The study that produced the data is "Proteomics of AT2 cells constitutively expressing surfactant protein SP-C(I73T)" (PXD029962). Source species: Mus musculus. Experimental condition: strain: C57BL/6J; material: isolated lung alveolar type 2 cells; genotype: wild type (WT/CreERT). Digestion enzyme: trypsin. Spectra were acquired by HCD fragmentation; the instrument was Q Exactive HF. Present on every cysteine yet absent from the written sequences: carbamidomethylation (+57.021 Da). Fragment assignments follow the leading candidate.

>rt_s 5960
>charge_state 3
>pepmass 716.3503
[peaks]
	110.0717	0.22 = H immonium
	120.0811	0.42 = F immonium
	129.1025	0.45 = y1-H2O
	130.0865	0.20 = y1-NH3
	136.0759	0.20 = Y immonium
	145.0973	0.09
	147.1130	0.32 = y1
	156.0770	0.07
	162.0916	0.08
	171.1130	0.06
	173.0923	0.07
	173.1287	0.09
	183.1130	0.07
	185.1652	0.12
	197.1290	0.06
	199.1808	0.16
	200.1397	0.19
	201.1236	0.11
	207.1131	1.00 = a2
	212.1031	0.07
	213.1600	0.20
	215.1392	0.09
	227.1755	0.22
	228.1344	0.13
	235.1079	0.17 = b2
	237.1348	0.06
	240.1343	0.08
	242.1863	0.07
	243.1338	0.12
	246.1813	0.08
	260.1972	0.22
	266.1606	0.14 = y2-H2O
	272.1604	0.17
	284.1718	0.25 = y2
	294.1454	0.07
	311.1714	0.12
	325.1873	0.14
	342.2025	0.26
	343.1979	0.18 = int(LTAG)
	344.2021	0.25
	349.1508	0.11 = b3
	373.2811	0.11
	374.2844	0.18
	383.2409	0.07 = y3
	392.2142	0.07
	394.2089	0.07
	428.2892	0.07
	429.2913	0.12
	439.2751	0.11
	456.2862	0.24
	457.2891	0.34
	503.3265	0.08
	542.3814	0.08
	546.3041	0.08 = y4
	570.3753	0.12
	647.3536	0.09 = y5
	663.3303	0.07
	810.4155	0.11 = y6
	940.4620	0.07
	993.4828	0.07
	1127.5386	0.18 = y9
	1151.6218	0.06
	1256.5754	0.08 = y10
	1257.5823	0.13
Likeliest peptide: SFNLTAGSLESTEYTYVHK, probability 0.99
Molecular formula: C96H143N23O33 | Calculated mass: 2146.0219 Da | Intensity explained: 44% | Cleavages seen: 10 of 18 | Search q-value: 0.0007 | Residues the ladder does not order: S1-F2, L4-L9, S11-E13